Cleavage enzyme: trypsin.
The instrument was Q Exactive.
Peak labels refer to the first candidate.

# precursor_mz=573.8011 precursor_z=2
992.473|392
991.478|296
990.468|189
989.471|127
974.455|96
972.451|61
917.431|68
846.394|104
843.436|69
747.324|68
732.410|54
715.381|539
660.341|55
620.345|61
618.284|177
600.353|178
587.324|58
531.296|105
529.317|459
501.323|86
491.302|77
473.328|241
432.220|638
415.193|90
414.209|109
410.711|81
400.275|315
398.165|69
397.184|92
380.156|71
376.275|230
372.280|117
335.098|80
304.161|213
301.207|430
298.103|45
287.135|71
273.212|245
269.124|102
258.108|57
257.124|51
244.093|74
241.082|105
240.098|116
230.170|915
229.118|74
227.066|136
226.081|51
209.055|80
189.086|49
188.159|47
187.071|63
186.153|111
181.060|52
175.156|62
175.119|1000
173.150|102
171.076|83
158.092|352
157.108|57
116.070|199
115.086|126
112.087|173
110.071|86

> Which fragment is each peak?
[(175.119, "y(1)"), (230.170, "intact tag"), (432.220, "y(3)"), (715.381, "b(5)"), (529.317, "b(3)"), (301.207, "b(1)"), (158.092, "y(1)-17"), (400.275, "b(2)"), (273.212, "a(1)"), (304.161, "y(2)"), (600.353, "b(4)"), (618.284, "y(5)"), (112.087, "immonium R-17"), (372.280, "a(2)"), (240.098, "internal QE-18"), (414.209, "y(3)-18"), (846.394, "y(7)"), (415.193, "y(3)-17"), (501.323, "a(3)"), (244.093, "internal DQ"), (229.118, "internal VQ(deam)"), (287.135, "y(2)-17"), (843.436, "b(6)"), (747.324, "y(6)"), (187.071, "internal AD"), (258.108, "internal QE"), (157.108, "y(1)-18")]

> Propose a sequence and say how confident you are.
(tmt)-AVQ(deam)ADQER (prob. 0.99)

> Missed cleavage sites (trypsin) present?
No.

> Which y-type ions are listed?
y1, y2, y3, y5, y6 and y7.

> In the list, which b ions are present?
b1, b2, b3, b4, b5 and b6.

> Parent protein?
Leucine-rich repeat-containing protein 59 (LRRC59, Q96AG4), residues 150 to 157.